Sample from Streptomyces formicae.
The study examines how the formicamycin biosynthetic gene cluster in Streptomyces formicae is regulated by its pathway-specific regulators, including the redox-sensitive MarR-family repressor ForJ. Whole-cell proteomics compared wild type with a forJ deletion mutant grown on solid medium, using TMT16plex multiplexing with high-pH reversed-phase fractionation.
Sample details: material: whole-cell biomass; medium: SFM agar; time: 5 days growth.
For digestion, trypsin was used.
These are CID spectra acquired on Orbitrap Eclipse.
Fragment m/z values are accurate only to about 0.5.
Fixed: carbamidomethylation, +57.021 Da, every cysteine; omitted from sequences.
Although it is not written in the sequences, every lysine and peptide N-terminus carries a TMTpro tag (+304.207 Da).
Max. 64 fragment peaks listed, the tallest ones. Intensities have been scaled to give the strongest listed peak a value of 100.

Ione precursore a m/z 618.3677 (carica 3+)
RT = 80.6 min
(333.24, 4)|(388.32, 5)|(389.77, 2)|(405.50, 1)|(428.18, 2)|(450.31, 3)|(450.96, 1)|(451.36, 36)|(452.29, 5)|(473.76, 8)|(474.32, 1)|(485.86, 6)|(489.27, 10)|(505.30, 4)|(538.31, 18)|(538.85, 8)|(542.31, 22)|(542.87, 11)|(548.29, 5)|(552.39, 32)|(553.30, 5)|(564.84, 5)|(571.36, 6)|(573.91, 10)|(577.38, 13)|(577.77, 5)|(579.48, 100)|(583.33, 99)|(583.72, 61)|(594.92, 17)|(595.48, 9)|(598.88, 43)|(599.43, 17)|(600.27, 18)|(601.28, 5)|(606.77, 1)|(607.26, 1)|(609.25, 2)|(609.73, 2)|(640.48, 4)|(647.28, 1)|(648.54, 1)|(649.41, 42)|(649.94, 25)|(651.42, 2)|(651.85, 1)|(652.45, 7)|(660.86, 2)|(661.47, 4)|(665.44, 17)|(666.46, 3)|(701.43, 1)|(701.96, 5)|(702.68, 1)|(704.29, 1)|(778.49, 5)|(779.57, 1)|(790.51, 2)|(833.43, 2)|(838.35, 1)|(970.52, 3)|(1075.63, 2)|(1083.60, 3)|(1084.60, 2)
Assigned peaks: y3²⁺ at 333.24, y4²⁺ at 389.77, b6²⁺ at 473.76, b7²⁺ at 538.31, b8²⁺ at 594.92, b9²⁺ at 652.45, y3 at 665.44, y3 M+1 at 666.46, y4 at 778.49, y4 M+1 at 779.57, b7 at 1075.63
Plausible peptides: {"TAIENLEIDKV": "90%"}
Mass error: +0.5 ppm; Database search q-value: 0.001; Species: Streptomyces formicae; Observed mass: 1852.081 Da